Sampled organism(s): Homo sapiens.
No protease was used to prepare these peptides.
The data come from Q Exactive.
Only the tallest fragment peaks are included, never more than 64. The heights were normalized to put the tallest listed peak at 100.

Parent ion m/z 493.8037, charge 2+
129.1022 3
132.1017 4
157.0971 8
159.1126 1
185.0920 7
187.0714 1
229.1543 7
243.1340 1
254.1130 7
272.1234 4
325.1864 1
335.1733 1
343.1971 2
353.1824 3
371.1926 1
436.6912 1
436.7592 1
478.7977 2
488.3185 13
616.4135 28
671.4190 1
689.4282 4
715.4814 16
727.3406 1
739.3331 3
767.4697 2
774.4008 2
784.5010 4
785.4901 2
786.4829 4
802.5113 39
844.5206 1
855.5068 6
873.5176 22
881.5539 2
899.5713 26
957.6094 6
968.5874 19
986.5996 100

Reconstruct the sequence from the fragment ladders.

Charge 2+ and m/z 493.8037 put the neutral mass of the precursor at 985.593 Da.

y ladder, starting at 19.018 for water plus a proton, read from the C-terminus:
y1 132.1017: +113.0839 = L/I
y(n) 488.3185: +356.2168 = an open gap
y(n) 616.4135: +128.0950 = K
y(n) 715.4814: +99.0679 = V
y(n) 802.5113: +87.0299 = S
y(n) 899.5713: +97.0600 = P
Intact peptide (MH+) less the final y ion: 87.03 = S

b ions, from the N-terminus, starting at a proton (1.007):
b2 185.0920: +184.0847 = a gap that could be P + S
b3 272.1234: +87.0314 = S
b4 371.1926: +99.0692 = V
b(n) 855.5068: +484.3142 = an open gap
Beyond the last b ion, up to the whole peptide (MH+, less water): 113.08 = L/I

These steps get as far as SPSVK{356.2168}L, leaving the gaps open. L is written for L/I.

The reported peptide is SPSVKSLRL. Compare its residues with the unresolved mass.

356.2168: SLR, 356.217 by calculation
Peptide mass: 985.592 Da (calculated).

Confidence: almost certain, 99%
Labelled peaks: 132.1017 y1, 157.0971 a2, 185.0920 b2, 254.1130 b3-H2O, 272.1234 b3, 343.1971 a4, 353.1824 b4-H2O, 371.1926 b4, 488.3185 y4, 616.4135 y5, 715.4814 y6, 784.5010 y7-H2O, 785.4901 y7-NH3, 802.5113 y7, 855.5068 b8, 881.5539 y8-H2O, 899.5713 y8, 986.5996 p